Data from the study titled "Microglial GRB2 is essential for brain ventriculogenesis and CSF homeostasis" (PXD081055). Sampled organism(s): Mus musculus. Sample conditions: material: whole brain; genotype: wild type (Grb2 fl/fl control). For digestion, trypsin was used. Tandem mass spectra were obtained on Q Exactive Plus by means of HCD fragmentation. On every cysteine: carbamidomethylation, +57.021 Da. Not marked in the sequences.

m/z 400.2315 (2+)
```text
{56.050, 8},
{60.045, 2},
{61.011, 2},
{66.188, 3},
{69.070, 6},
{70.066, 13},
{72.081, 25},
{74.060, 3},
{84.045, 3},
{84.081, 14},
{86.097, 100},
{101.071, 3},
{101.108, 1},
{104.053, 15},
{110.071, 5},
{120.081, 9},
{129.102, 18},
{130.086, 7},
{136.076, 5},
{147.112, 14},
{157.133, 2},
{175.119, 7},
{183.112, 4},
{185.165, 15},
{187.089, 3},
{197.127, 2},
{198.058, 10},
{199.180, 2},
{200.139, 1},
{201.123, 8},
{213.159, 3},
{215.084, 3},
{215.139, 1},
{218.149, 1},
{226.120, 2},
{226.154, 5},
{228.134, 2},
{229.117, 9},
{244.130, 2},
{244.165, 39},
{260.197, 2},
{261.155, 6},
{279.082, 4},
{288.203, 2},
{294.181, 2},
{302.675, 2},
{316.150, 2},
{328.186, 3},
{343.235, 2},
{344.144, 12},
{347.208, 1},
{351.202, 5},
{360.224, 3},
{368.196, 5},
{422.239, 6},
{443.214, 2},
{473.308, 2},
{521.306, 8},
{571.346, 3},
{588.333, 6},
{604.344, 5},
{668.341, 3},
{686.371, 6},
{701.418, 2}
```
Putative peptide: IDDLVPK
Reliability: near certain, 99%
Molecular formula: C36H62N8O12 | Calculated mass: 798.4487 Da | Bond coverage: 6 of 6 | Protein's organism: Mus musculus | Measured neutral mass: 798.448 Da
Explained peaks: 86.10 imm. L/I; 244.17 y2; 72.08 imm. V; 129.10 y1-H2O; 147.11 y1; 84.08 imm. K-NH3; 70.07 imm. P; 344.14 b3; 229.12 b2; 201.12 a2; 130.09 y1-NH3; 686.37 y6; 226.15 y2-H2O; 571.35 y5; 343.24 y3; 197.13 internal-VP; 443.21 internal-DDLV; 316.15 a3; 101.11 imm. K
Likely co-fragmented peptide: VIDLVNK (2+, m/z 400.75): 213.16 b2; 261.16 y2; 328.19 b3; 360.22 y3; 473.31 y4; 588.33 y5; 701.42 y6